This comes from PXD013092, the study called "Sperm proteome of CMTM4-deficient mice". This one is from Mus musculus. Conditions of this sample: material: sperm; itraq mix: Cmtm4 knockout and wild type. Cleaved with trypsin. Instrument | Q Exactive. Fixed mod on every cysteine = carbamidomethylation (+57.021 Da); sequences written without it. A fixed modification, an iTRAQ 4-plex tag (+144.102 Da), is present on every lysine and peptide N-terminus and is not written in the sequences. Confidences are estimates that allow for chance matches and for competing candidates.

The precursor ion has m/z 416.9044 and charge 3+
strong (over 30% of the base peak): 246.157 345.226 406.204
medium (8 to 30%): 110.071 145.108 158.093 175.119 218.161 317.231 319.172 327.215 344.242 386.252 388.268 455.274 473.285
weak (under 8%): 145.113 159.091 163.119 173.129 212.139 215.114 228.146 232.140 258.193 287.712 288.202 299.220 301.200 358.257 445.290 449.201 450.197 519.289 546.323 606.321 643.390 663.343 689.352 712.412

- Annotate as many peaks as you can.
  - 175.119: y1
- 232.140: y2
- 319.172: y3
- 406.204: y4
- 519.289: y5
- 606.321: y6
- 663.343: y7
- 258.193: b1
- 386.252: b3
- 473.285: b4
- 643.390: b6
- 158.093: y1-NH3
- 215.114: y2-NH3
- 455.274: b4-H2O
- 712.412: b7-H2O
- 358.257: a3
- 445.290: a4
- 145.108: cleaved tag

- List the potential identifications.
  LGASLGSLSSGR
Posterior probability: 0.99

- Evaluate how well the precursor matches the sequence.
  Computed m/z 416.9058, giving -3.3 ppm error.